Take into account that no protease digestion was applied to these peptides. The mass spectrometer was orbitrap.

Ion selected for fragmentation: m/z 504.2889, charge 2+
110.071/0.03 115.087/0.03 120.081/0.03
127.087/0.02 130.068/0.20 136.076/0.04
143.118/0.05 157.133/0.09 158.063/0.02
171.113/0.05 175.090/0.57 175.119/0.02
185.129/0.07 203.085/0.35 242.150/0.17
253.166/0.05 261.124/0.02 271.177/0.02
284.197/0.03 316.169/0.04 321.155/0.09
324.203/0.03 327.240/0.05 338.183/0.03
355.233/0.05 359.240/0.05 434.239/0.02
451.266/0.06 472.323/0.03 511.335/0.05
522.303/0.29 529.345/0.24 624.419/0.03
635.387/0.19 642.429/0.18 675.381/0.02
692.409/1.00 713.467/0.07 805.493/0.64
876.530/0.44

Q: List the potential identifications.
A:
1. MALGLALRY [firm, 99%]

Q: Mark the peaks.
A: 136.076 [imm(Y)], 143.118 [int LG-CO], 157.133 [int AL-CO], 171.113 [int LG], 175.090 [a2], 185.129 [int AL], 203.085 [b2], 242.150 [int ALG], 284.197 [int LGL], 316.169 [b3], 321.155 [y2-NH3], 338.183 [y2], 355.233 [int ALGL], 434.239 [y3-NH3], 451.266 [y3], 522.303 [y4], 635.387 [y5], 675.381 [y6-NH3], 692.409 [y6], 805.493 [y7], 876.530 [y8]